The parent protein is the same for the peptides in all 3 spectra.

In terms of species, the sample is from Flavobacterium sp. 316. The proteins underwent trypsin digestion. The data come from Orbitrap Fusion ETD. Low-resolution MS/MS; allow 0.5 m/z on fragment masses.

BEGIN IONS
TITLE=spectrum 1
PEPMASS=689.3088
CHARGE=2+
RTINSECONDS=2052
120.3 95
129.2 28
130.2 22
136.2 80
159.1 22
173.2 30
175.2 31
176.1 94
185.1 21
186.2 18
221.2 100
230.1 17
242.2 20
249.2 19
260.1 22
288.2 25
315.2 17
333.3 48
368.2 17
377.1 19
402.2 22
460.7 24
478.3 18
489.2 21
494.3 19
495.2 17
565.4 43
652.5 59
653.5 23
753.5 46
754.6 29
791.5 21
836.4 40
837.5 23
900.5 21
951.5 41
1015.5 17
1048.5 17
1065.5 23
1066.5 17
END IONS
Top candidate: FTNDM[Oxidation]TSYNLR
Estimated confidence: very strong
Annotated peaks:
175.2,y1 +R
288.2,y2 +L
402.2,y3 +N
565.4,y4 +Y
652.5,y5 +S
753.5,y6 +T
377.1,y6++
900.5,y7 +M[Oxidation]
1015.5,y8 +D
249.2,b2 +FT
478.3,b4 +ND
221.2,a2
136.2,imm(Y)
653.5,y5 iso1

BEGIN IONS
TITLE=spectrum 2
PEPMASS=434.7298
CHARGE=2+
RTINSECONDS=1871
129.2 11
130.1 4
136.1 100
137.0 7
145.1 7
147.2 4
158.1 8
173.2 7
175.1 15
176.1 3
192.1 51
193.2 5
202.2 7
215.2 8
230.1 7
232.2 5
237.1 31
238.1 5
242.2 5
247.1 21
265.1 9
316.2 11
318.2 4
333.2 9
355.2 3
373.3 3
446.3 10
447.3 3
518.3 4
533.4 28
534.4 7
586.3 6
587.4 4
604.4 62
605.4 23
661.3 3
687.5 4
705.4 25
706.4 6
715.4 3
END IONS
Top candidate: YTASLTGR
Estimated confidence: very strong
Annotated peaks:
175.1,y1 +R
232.2,y2 +G
333.2,y3 +T
446.3,y4 +L
533.4,y5 +S
604.4,y6 +A
705.4,y7 +T
265.1,b2 +YT
158.1,y1-NH3
215.2,y2-NH3
316.2,y3-NH3
586.3,y6-H2O
687.5,y7-H2O
247.1,b2-H2O
318.2,b3-H2O
518.3,b5-H2O
237.1,a2
447.3,y4 iso1
534.4,y5 iso1
605.4,y6 iso1
706.4,y7 iso1

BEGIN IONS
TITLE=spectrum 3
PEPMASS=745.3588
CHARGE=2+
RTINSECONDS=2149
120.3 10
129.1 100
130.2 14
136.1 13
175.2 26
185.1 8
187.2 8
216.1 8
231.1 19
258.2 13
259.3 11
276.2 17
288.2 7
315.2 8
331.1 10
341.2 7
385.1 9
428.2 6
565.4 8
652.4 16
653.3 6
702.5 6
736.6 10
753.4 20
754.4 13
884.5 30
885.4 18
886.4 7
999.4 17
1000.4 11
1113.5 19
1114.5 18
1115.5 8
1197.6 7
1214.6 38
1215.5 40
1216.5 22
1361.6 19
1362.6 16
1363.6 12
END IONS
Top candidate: KFTNDMTSYNLR
Estimated confidence: very strong
Annotated peaks:
175.2,y1 +R
288.2,y2 +L
565.4,y4 +YN
652.4,y5 +S
753.4,y6 +T
884.5,y7 +M
999.4,y8 +D
1113.5,y9 +N
1214.6,y10 +T
1361.6,y11 +F
276.2,b2 +KF
1197.6,y10-NH3
258.2,b2-H2O
736.6,p-H2O++
120.3,imm(F)
136.1,imm(Y)
653.3,y5 iso1
885.4,y7 iso1
1000.4,y8 iso1
1362.6,y11 iso1

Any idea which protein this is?
TonB-dependent receptor, plug (NU08_2201, A0A444VYC0, Flavobacterium anhuiense).

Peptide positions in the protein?
KFTNDMTSYNLR (703-714), FTNDMTSYNLR (704-714), YTASLTGR (802-809).

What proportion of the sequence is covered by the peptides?
The peptides cover 20 of the 1241 residues, i.e. 2%.